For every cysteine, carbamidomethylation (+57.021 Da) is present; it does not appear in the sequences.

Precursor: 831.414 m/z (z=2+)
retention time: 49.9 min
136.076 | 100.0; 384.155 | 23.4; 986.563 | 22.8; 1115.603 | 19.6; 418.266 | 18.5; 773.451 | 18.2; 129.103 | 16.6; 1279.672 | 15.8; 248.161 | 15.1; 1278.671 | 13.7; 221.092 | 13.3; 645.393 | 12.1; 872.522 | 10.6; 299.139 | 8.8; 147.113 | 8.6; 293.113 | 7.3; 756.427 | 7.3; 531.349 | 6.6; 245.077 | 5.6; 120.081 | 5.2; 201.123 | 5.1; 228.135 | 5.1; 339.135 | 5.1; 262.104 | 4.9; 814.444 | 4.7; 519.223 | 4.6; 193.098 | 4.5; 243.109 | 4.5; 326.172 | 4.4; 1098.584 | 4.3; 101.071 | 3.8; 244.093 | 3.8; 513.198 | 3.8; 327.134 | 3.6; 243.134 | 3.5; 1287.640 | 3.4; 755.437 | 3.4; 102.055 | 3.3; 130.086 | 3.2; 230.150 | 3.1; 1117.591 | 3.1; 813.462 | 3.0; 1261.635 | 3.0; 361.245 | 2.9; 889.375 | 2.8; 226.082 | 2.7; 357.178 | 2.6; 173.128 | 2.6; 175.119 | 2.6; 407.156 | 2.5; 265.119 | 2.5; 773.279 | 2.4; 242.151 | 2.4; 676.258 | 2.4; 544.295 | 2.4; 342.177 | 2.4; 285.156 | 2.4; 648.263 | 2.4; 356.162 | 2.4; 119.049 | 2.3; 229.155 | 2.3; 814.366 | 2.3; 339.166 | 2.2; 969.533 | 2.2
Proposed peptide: YGYYENVQNLGITK 99%
Formula: C76H112N18O24
Theoretical neutral mass: 1660.8097 Da
Measured neutral mass: 1660.813 Da
Assigned peaks: 101.071 -> imm(Q); 102.055 -> imm(E); 129.103 -> y1-H2O; 130.086 -> y1-NH3; 136.076 -> imm(Y); 147.113 -> y1; 193.098 -> a2; 221.092 -> b2; 226.082 -> internal EN-H2O; 228.135 -> internal VQ; 230.150 -> y2-H2O; 243.109 -> internal QN; 244.093 -> internal EN; 248.161 -> y2; 265.119 -> internal YE-CO; 285.156 -> internal NLG; 293.113 -> internal YE; 299.139 -> internal YY-CO; 327.134 -> internal YY; 342.177 -> internal NVQ; 356.162 -> a3; 361.245 -> y3; 384.155 -> b3; 407.156 -> internal YEN; 418.266 -> y4; 513.198 -> internal GYYE; 531.349 -> y5; 645.393 -> y6; 648.263 -> a5; 676.258 -> b5; 755.437 -> y7-H2O; 756.427 -> y7-NH3; 773.279 -> b6-NH3; 773.451 -> y7; 872.522 -> y8; 889.375 -> b7; 969.533 -> y9-NH3; 986.563 -> y9; 1098.584 -> y10-NH3; 1115.603 -> y10; 1261.635 -> y11-NH3; 1278.671 -> y11; 1279.672 -> y11 isotope

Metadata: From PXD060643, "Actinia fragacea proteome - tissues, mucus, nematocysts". Biological source: Actinia fragacea. Experimental condition: extract: SDT buffer protein extract, trypsin digest. Peptides were produced with trypsin as the protease. Instrument: Q Exactive HF; fragmentation: HCD.